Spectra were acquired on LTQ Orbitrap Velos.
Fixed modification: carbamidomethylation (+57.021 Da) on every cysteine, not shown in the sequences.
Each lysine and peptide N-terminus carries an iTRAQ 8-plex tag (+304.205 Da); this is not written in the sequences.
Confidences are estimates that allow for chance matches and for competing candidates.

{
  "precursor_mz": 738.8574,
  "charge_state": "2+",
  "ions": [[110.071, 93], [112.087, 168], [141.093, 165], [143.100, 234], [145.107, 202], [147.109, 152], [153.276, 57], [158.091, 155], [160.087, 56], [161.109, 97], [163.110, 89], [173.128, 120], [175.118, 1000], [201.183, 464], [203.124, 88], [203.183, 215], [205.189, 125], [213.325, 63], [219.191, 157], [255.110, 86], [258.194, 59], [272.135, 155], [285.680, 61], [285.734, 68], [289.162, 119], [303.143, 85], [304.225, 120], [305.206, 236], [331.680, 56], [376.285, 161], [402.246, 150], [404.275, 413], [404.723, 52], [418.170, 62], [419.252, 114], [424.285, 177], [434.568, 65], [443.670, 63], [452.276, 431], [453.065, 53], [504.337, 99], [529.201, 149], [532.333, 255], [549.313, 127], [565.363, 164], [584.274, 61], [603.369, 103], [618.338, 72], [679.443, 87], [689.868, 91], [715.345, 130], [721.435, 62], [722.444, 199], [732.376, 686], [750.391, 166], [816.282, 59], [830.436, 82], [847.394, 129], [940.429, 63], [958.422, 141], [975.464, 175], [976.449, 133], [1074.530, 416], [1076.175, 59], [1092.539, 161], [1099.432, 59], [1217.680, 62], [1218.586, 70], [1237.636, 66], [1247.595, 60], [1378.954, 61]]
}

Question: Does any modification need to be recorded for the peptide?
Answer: Yes. On the peptide: phosphorylation on S5.

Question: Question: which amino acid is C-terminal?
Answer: R = arginine.

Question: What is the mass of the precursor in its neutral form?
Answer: 1475.700 Da; that is (m/z − 1.00728) times 2.

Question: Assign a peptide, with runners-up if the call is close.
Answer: {"VQDNS[Phospho]FLNR": "99%"}

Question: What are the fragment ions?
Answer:
immonium R-NH3: 112.09
y1-NH3+: 158.09
y1+: 175.12
y2-NH3+: 272.14
y2+: 289.16
a1+: 376.29
y3+: 402.25
b1+: 404.28
a2+: 504.34
b2+: 532.33
y4+: 549.31
y5-H3PO4+: 618.34
p-H3PO4++: 689.87
y6-H3PO4+: 732.38
b5-H3PO4+: 830.44
y7-H3PO4+: 847.39
y8-H3PO4+: 975.46

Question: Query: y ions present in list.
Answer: y1, y2, y3 and y4.